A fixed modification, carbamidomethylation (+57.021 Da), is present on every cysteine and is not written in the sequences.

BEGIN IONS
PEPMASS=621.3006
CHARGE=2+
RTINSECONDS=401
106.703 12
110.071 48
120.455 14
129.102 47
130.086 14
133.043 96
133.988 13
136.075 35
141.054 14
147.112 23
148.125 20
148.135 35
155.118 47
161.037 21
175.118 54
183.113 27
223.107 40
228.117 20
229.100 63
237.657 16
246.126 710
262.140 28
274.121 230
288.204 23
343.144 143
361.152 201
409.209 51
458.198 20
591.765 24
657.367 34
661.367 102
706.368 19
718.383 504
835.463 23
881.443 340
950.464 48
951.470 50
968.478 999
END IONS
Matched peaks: y1 = 175.118, y2 = 288.204, y6 = 661.367, y7 = 718.383, y8 = 881.443, y9 = 968.478, b2 = 274.121, b3 = 361.152, y9-H2O = 950.464, b3-H2O = 343.144, a1 = 133.043, a2 = 246.126, imm. Y = 136.075, y9-H2O M+1 = 951.470
Hits: {"CLSYGGTSQLR": "very strong, 99%"}
Calculated mass: 1240.5870 Da
Precursor mass error: -0.3 ppm
Matched intensity: 84%
Backbone bonds with an ion: 6 of 10
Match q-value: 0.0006
Observed mass: 1240.587 Da

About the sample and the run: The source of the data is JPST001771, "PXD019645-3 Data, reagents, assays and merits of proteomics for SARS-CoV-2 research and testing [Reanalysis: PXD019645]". Sample conditions: material: cells. Proteolytic enzyme: trypsin. The peptides were measured on Orbitrap Fusion Lumos.